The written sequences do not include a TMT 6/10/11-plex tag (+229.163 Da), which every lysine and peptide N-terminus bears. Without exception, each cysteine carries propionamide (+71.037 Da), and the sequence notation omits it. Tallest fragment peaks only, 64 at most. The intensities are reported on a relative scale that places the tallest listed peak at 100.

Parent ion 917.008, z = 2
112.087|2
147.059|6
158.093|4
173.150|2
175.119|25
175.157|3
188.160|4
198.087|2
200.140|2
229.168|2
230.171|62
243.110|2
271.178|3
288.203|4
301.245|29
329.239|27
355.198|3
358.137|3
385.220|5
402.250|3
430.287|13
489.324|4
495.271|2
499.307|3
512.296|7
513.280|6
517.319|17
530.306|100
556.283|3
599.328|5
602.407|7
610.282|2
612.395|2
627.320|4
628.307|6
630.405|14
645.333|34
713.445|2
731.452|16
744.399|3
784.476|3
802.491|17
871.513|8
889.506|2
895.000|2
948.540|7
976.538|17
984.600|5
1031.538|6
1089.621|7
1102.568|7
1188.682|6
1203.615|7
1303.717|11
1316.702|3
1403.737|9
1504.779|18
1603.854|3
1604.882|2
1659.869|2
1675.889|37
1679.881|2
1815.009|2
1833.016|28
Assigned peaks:
112.087,imm R-NH3
158.093,y1-NH3
175.119,y1
230.171,cleaved tag
243.110,internal QN
271.178,y2-NH3
288.203,y2
301.245,a1
329.239,b1
358.137,internal N[Deamidated]QN
385.220,y3-NH3
402.250,y3
430.287,b2
489.324,a3
499.307,b3-H2O
512.296,y4-H2O
513.280,y4-NH3
517.319,b3
530.306,y4
602.407,a4
612.395,b4-H2O
628.307,y5-NH3
630.405,b4
645.333,y5
713.445,b5-H2O
731.452,b5
744.399,y6
784.476,b6-H2O
802.491,b6
948.540,a7
976.538,b7
1031.538,y8
1089.621,b8
1102.568,y9
1188.682,b9
1203.615,y10
1303.717,b10
1316.702,y11
1403.737,y12
1504.779,y13
1833.016,precursor
Proposed sequence: VTSLTACLVN[Deamidated]QNLR [99%]
Modifications: deamidation on N10; Molecular formula: C75[13C]4H138N21[15N]O25S; Calculated monoisotopic mass: 1832.0029 Da; Source protein: Thy-1 membrane glycoprotein (Thy1, P01831); Taxon: Mus musculus

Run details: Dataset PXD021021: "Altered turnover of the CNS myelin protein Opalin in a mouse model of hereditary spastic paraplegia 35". Sample origin: Mus musculus. Recorded for this sample: material: brain myelin; mixed conditions: wild type and FA2H knockout at 6, 13 and 17 months. The proteins were cleaved with trypsin. For these measurements the instrument was LTQ Orbitrap Velos. Fragments with a clear isotope pattern were recalculated as singly charged ions.